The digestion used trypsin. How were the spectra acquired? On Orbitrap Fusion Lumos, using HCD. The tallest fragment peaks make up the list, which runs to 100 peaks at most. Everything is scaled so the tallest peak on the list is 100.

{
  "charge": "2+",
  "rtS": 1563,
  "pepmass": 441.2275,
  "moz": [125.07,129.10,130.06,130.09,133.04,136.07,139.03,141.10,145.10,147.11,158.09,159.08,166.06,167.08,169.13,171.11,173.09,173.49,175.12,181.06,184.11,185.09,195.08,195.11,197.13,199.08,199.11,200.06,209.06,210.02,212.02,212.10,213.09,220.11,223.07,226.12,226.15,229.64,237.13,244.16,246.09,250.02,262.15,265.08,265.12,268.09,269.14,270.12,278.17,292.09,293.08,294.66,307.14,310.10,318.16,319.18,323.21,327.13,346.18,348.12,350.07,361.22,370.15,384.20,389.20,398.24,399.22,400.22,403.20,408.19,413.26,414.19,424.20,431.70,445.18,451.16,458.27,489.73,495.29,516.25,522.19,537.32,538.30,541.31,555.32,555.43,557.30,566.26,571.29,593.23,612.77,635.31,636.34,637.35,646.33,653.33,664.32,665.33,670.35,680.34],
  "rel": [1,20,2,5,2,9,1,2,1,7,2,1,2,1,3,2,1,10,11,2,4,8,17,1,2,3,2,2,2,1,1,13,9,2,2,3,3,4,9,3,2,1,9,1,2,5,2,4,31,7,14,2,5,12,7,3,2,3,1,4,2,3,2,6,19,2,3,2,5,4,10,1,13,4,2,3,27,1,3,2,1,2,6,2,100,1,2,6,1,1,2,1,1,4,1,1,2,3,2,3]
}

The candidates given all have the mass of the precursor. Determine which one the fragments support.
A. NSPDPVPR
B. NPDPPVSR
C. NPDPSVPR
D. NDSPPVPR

The answer is B. b and y ions with a match: 2 for A, 11 for B, 9 for C and 2 for D.

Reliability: almost certain, 99%
Ions assigned: 158.09 -> y1-17, 169.13 -> PV-28 internal, 175.12 -> y1, 184.11 -> a2, 185.09 -> PD-28 internal, 195.08 -> b2-17, 195.11 -> PP internal, 197.13 -> PV internal, 212.10 -> b2, 213.09 -> PD internal, 229.64 -> y4^2+, 262.15 -> y2, 278.17 -> y5^2+, 310.10 -> b3-17, 327.13 -> b3, 361.22 -> y3, 384.20 -> y7^2+, 458.27 -> y4, 537.32 -> y5-18, 538.30 -> y5-17, 555.32 -> y5, 653.33 -> y6-17, 670.35 -> y6